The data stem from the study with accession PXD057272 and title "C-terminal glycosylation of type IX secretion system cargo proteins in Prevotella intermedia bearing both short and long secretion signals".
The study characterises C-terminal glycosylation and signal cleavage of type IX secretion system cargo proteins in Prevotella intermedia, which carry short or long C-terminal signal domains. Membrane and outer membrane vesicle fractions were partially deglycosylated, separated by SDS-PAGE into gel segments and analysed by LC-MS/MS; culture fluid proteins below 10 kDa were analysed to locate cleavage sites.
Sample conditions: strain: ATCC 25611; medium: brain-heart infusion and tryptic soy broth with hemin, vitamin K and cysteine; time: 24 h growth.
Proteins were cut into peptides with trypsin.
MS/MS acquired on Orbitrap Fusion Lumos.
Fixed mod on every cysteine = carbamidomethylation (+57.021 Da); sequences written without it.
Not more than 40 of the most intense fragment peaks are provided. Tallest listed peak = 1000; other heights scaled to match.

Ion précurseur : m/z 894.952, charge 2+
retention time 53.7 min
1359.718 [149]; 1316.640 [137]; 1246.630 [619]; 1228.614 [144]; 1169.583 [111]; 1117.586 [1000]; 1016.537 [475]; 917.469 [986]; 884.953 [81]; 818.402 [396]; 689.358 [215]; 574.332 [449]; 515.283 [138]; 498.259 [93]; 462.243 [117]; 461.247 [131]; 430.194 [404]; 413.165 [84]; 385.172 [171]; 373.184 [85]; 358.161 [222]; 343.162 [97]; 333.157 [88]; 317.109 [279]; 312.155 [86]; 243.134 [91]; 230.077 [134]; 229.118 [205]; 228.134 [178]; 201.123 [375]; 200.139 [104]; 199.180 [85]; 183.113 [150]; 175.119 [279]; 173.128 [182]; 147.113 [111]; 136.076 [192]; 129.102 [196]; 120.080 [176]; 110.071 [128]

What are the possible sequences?
LSNDLETVVEDLANTR, near certain

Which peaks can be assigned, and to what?
y_1	175.119
y_4	461.247
y_5	574.332
y_6	689.358
y_7	818.402
y_8	917.469
y_9	1016.537
y_10	1117.586
y_11	1246.630
y_12	1359.718
b_2	201.123
b_4	430.194
y_3-NH3	373.184
y_11-H2O	1228.614
b_2-H2O	183.113
b_4-NH3	413.165
a_2	173.128
DL internal	229.118
ND internal	230.077
LE internal	243.134
SND internal	317.109
NDL internal	343.162
DLE internal	358.161

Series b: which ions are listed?
b2 and b4.

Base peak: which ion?
The identity of the m/z 1117.586 peak is y_10: the last 10 residues (TVVEDLANTR), charge 1+.

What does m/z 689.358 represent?
Assignment for m/z 689.358: y_6, i.e. the last 6 residues (DLANTR), charge 1+.

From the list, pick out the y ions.
y1, y4, y5, y6, y7, y8, y9, y10, y11 and y12.